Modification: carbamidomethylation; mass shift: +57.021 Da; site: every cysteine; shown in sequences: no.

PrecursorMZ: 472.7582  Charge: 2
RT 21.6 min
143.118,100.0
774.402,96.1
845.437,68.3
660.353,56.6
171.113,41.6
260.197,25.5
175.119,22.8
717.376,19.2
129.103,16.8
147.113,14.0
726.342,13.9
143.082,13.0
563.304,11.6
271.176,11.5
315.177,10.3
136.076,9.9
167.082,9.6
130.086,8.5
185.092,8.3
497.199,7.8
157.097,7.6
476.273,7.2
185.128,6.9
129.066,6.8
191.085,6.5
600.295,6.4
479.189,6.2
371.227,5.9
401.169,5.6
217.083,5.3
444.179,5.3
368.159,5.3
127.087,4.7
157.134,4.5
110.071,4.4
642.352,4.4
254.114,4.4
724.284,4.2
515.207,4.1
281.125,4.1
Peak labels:
y1: 147.113
y2: 260.197
y4: 476.273
y5: 563.304
y6: 660.353
y7: 717.376
y8: 774.402
y9: 845.437
b2: 171.113
y1-H2O: 129.103
y1-NH3: 130.086
y3-H2O: 371.227
y6-H2O: 642.352
a2: 143.118
int(AG): 129.066
int(PS-CO): 157.097
int(PS-H2O): 167.082
int(PS): 185.092
int(SE): 217.083
int(PSSE): 401.169
Top candidate: VAGGPSSELK (confidence 99%)
Modified residues: none
Chemical formula: C40H69N11O15
Mass error: +4.6 ppm
Share of listed intensity explained: 77%
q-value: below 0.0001
Protein match: Lipoprotein (HMPREF9195_00934, A0AA87NRF3)
Position in protein: 191-200
Residues the ladder does not order: S7-E8

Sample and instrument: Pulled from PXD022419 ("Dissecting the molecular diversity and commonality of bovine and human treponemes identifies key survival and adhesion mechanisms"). Sample details: material: cell pellet. Protein cleavage by trypsin. Instrument of acquisition: Q Exactive.